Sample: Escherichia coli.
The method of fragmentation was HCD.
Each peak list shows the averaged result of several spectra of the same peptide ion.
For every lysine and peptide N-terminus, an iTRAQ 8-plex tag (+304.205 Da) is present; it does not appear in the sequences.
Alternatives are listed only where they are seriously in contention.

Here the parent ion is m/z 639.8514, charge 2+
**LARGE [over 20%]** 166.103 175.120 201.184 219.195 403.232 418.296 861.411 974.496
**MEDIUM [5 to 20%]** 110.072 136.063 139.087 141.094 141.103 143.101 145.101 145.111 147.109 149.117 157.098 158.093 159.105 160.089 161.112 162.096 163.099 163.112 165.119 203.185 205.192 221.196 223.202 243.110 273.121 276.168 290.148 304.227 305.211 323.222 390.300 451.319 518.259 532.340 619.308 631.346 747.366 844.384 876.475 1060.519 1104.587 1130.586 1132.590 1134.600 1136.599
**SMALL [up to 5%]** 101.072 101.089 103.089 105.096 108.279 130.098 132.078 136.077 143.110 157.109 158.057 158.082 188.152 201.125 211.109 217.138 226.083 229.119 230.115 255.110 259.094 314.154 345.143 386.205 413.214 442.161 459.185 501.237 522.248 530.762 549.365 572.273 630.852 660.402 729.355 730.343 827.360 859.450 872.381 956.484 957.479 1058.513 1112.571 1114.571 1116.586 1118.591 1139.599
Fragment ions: 101.072 Imm-Q, 157.109 y1-H2O+, 158.093 y1-NH3+, 175.120 y1+, 273.121 y2-NH3+, 290.148 y2+, 305.211 cleaved tag, 345.143 internal QTD, 386.205 y3-NH3+, 390.300 a1+, 403.232 y3+, 418.296 b1+, 459.185 internal NQTD, 501.237 y4-NH3+, 518.259 y4+, 532.340 b2+, 619.308 y5+, 630.852 p-H2O++, 631.346 p-NH3++, 660.402 b3+, 729.355 y6-H2O+, 730.343 y6-NH3+, 747.366 y6+, 844.384 y7-NH3+, 859.450 b5-NH3+, 861.411 y7+, 876.475 b5+, 1104.587 b7+
ID: INQTDIDR - 99%
Explained intensity: 39%; Bond coverage: 7 of 7; Organism: Escherichia coli